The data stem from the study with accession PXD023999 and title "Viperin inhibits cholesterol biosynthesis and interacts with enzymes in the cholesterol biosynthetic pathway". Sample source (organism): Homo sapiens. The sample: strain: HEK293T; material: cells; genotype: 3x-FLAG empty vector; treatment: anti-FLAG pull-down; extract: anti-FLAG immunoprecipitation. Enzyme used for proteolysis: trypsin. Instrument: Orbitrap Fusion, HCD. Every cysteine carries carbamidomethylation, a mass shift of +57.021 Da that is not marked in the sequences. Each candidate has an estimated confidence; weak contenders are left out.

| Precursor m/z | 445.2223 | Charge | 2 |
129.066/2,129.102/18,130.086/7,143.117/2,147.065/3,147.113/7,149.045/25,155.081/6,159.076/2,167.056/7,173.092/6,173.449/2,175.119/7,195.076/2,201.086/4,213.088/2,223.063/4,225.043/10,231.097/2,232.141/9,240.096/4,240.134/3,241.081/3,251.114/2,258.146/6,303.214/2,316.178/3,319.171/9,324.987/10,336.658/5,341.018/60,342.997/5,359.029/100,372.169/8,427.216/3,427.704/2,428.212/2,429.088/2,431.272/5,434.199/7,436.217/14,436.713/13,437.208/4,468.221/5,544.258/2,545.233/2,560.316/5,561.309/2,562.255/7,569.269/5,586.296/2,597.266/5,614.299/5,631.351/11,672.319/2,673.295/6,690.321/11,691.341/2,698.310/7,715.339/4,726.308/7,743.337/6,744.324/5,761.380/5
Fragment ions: y_1 +R at 175.119, y_2 +K at 303.214, y_3 +Q at 431.272, y_4 +E at 560.316, y_5 +A at 631.351, y_5++ at 316.178, b_2-H2O at 241.081, b_6-NH3 at 698.310, a_2 at 231.097, prec-H2O++ at 436.217, prec-NH3++ at 436.713
Best hit: EEAEQKR
Posterior probability: 0.80
Alternatives: EEAEKQR (prob. 0.05)
The fragments do not clearly separate these candidates.